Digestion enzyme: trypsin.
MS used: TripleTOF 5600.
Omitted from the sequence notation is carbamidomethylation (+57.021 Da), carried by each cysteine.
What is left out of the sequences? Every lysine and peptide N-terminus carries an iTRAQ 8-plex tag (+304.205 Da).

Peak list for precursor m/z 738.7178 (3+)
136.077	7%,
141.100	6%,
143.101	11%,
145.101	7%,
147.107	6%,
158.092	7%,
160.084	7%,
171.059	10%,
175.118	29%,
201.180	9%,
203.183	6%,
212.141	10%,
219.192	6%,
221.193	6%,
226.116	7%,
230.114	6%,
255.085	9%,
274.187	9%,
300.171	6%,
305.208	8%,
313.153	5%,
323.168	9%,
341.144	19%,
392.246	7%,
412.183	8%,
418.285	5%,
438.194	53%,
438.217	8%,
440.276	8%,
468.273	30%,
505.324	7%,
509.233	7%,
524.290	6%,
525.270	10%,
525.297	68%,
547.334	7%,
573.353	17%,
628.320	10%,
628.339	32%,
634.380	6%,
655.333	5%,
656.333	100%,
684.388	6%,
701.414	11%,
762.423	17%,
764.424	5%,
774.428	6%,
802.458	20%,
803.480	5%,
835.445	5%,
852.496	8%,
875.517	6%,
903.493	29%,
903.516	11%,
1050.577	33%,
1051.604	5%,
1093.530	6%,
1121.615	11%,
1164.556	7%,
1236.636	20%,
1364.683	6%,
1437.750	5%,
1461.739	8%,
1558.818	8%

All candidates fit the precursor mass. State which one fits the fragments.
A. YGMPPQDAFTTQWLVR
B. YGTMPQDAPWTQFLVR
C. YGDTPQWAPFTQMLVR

It's A: YGMPPQDAFTTQWLVR.

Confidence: 0.90
Assignments: [(656.333, "b3"), (525.297, "b2"), (1050.577, "y8"), (628.339, "a3"), (468.273, "b1"), (175.118, "y1"), (1236.636, "y10"), (802.458, "y6"), (341.144, "int. PQD"), (573.353, "y4"), (1121.615, "y9"), (701.414, "y5"), (903.516, "y7"), (274.187, "y2"), (440.276, "a1"), (1461.739, "y12"), (1558.818, "y13"), (412.183, "int. PQDA"), (158.092, "y1-NH3"), (1164.556, "b8"), (136.077, "imm. Y"), (509.233, "int. PPQDA"), (1093.530, "b7"), (684.388, "y5-NH3"), (230.114, "int. TQ"), (300.171, "int. WL"), (1364.683, "y11")]